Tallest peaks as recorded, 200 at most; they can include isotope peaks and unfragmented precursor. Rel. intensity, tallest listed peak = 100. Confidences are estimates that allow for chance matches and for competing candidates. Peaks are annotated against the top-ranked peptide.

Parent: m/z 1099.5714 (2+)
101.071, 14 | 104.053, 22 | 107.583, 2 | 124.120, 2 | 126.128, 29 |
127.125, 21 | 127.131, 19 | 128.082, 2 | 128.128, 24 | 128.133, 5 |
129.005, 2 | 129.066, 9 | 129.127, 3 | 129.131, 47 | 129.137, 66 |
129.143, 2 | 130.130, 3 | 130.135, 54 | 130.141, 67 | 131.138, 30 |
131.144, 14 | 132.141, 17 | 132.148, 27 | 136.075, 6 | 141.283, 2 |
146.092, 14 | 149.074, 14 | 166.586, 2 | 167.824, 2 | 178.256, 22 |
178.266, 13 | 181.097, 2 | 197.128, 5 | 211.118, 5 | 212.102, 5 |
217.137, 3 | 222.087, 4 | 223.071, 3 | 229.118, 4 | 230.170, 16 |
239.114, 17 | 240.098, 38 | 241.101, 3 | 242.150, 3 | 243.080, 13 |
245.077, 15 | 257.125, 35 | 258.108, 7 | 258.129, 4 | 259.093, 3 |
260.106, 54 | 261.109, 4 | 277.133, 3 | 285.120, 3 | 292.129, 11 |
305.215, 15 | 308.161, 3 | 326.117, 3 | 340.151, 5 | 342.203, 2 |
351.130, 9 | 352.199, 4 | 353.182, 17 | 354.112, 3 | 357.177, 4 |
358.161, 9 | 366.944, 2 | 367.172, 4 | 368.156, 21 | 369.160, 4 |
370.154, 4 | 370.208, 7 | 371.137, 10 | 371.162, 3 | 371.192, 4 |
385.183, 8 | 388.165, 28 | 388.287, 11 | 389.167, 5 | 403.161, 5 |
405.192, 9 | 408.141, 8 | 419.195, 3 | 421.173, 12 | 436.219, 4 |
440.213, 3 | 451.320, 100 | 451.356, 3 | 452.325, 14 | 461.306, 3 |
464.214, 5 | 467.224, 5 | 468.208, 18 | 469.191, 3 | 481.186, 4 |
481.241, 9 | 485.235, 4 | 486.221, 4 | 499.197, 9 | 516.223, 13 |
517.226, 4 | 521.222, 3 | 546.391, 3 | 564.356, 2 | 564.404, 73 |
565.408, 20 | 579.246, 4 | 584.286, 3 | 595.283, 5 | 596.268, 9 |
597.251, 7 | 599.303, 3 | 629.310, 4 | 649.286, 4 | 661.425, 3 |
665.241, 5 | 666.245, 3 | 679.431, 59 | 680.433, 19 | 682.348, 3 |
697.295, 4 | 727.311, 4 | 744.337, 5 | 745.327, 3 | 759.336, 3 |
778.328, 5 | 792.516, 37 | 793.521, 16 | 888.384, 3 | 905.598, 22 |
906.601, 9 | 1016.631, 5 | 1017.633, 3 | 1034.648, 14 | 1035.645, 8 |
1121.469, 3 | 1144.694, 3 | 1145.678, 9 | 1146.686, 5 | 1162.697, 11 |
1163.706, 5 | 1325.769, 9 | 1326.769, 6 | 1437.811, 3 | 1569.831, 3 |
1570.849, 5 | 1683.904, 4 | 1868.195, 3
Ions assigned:
y1	451.320
y2	564.404
tag reporter	130.141
tag reporter	129.137
y3	679.431
tag reporter	130.135
b2	260.106
tag reporter	129.131
internal-QE-H2O	240.098
y4	792.516
internal-QQ	257.125
tag reporter	131.138
tag reporter	126.128
b3	388.165
tag reporter	132.148
tag reporter	128.128
y5	905.598
M immonium	104.053
tag reporter	127.125
y2 M+1	565.408
y3 M+1	680.433
tag reporter	127.131
internal-QEL-H2O	353.182
tag reporter	132.141
y4 M+1	793.521
tag ion	305.215
internal-DE	245.077
tag reporter	131.144
y1 M+1	452.325
Q immonium	101.071
y6	1034.648
b2-NH3	243.080
b4	516.223
internal-EYQ	421.173
y7	1162.697
internal-YQ	292.129
b3-NH3	371.137
y5 M+1	906.601
internal-LDE	358.161
y7-NH3	1145.678
y8	1325.769
b4-NH3	499.197
internal-QQQ	385.183
internal-DEY	408.141
y6 M+1	1035.645
internal-QE	258.108
internal-QQL	370.208
Y immonium	136.075
y8 M+1	1326.769
y7 M+1	1163.706
tag reporter	128.133
internal-EYQ-H2O	403.161
b3 M+1	389.167
y6-H2O	1016.631
internal-LDE-H2O	340.151
b6	744.337
y7-NH3 M+1	1146.686
internal-QEL	371.192
b4 M+1	517.226
internal-QQLD	485.235
internal-QQ M+1	258.129
internal-LD	229.118
b3-H2O	370.154
b5	629.310
internal-QLD	357.177
internal-QLDE	486.221
b2 M+1	261.109
b6-NH3	727.311
tag reporter	130.130
y7-H2O	1144.694
internal-QE-H2O M+1	241.101
y2-H2O	546.391
internal-QL	242.150
y10	1569.831
tag reporter	129.127
y3-H2O	661.425
y6-H2O M+1	1017.633
internal-LDEY	521.222
internal-LLD	342.203
tag reporter	129.143
Match: MQQQLDEYQELLDIK(tmtpro)
Confidence in the match: 99%
Mods: a TMTpro tag on K15 | Monoisotopic mass: 2197.1261 Da | Error: +1.0 ppm | Matched intensity: 78% | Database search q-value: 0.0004 | Source protein: Prelamin-A/C (Lmna, P48678) | Residues: 352-366 | Stretches of unproven order: M1-Q2

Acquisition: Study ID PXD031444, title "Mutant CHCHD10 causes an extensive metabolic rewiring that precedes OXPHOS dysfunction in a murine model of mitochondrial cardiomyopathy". This one is from Mus musculus. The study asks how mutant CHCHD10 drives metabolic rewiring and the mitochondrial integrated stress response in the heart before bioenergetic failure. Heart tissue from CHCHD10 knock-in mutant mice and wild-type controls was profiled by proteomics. Experimental condition: material: heart. Proteolysis was carried out with trypsin. Recorded with HCD fragmentation (instrument: Orbitrap Fusion Lumos).